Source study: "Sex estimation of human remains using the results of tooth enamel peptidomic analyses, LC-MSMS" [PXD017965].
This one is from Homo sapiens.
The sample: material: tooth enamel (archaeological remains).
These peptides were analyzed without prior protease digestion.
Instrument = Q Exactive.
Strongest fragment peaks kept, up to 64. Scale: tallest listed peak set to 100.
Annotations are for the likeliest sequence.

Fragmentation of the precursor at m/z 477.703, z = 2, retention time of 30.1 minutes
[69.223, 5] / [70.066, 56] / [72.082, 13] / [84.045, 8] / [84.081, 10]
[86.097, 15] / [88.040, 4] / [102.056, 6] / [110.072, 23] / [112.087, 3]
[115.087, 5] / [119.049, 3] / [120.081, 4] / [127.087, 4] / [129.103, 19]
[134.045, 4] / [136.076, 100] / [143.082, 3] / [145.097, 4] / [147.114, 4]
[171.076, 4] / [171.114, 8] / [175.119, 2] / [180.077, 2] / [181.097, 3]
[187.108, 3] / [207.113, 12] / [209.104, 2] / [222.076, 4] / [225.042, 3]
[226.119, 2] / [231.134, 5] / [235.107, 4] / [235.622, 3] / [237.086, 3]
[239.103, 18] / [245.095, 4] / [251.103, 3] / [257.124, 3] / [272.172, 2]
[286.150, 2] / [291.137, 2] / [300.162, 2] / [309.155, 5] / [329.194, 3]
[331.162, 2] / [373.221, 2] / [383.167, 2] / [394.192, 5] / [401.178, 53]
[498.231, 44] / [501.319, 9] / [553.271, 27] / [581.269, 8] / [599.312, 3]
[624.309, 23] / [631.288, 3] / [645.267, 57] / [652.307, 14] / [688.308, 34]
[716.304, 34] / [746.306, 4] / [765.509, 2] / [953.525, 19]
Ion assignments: 239.103 y2 +YG | 286.150 b2 +RE | 401.178 b3 +D | 498.231 b4 +P | 645.267 b5 +M[Oxidation] | 716.304 b6 +A | 383.167 b3-H2O | 581.269 b5-CH4SO | 652.307 b6-CH4SO | 688.308 a6 | 207.113 internal-AY-CO | 235.107 internal-AY | 245.095 internal-PM[Oxidation] | 70.066 P immonium | 84.045 E-H2O immonium | 88.040 D immonium | 102.056 E immonium | 112.087 R-NH3 immonium | 136.076 Y immonium
Best match: REDPM[Oxidation]AYG
Confidence: probable
Chemical formula: C39H59N11O15S | Monoisotopic mass: 953.3913 Da | Cleavages seen: 5 of 7 | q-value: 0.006 | Protein match: Ameloblastin (AMBN, Q9NP70) | Position in protein: 269-276 | Measured neutral mass: 953.391 Da